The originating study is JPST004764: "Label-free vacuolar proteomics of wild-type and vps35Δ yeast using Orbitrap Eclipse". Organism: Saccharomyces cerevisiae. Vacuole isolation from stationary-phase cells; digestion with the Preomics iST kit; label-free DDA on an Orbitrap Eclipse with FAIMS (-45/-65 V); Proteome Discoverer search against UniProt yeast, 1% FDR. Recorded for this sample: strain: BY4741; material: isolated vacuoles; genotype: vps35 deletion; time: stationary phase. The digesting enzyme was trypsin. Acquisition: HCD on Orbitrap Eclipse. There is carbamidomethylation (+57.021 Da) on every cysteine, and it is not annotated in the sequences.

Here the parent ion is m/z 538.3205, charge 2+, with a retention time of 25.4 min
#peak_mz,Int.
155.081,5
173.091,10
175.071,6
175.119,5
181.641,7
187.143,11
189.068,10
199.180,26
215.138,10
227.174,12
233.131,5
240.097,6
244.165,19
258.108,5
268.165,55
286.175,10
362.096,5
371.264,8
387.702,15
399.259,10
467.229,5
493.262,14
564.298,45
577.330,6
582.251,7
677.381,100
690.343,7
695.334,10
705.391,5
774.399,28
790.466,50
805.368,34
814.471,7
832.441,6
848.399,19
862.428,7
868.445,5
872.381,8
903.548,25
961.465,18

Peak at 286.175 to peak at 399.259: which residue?
Taking the difference yields 113.084, in agreement with leucine or isoleucine (L/I), residue mass 113.084.

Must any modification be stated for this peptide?
No.

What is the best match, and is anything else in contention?
ATLILASSTAK
Match probability: 0.99
Next best: none

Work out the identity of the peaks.
b2-H2O 155.081
b2 173.091
internal SS 175.071
internal TL-CO 187.143
internal LI-CO 199.180
internal TL 215.138
internal LI 227.174
b3-H2O 268.165
b3 286.175
a4 371.264
b4 399.259
y5 493.262
y6 564.298
y7 677.381
y8 790.466
y9 903.548

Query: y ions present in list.
y5, y6, y7, y8 and y9.